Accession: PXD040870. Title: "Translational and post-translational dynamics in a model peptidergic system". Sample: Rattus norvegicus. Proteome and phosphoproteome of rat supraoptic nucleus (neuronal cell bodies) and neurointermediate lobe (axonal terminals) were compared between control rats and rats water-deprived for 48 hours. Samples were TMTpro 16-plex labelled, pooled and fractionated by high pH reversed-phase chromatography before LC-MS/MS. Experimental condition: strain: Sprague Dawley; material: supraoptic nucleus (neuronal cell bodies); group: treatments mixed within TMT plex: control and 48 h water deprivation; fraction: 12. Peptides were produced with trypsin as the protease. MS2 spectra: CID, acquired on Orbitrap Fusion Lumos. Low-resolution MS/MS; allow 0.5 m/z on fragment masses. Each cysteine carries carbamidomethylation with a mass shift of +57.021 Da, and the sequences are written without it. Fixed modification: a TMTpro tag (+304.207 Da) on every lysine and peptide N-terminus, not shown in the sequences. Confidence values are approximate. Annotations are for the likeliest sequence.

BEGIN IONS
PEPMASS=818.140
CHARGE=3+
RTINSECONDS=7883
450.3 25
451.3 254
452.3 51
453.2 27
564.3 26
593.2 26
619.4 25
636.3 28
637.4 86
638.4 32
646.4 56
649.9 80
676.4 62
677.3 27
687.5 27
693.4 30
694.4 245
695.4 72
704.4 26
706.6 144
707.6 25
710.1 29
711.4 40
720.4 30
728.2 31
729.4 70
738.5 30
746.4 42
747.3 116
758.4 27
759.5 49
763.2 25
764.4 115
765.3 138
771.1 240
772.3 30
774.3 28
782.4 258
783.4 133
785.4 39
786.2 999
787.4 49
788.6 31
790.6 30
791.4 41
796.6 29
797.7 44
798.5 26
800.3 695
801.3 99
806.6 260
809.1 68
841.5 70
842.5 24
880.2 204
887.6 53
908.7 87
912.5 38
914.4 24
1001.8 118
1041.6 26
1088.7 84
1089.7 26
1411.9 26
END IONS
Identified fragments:
* 806.6 = b12(2+)
* 451.3 = y1
* 694.4 = y4
* 771.1 = b11(2+)
* 880.2 = b13(2+)
* 706.6 = b10(2+)
* 1001.8 = b16(2+)
* 908.7 = b14(2+)
* 637.4 = y3
* 1088.7 = b7
* 649.9 = b9(2+)
* 695.4 = y4 isotope
* 841.5 = y5
* 676.4 = y4-18
* 646.4 = b3
* 887.6 = b5
* 452.3 = y1 isotope
* 759.5 = b4
* 912.5 = y6
* 638.4 = y3 isotope
* 677.3 = y4-18 isotope
* 1089.7 = b7 isotope
* 1411.9 = b10
* 1041.6 = y7
* 619.4 = y3-18
* 842.5 = y5 isotope
Interpretation: DIILQSNPLLEAFGN[+0.9840]AK
Posterior probability: 85%
Mods: deamidation on N15
Molecular formula: C99[13C]14H184N22[15N]4O33
Bond coverage: 11 of 16
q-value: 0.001
Measured neutral mass: 2451.398 Da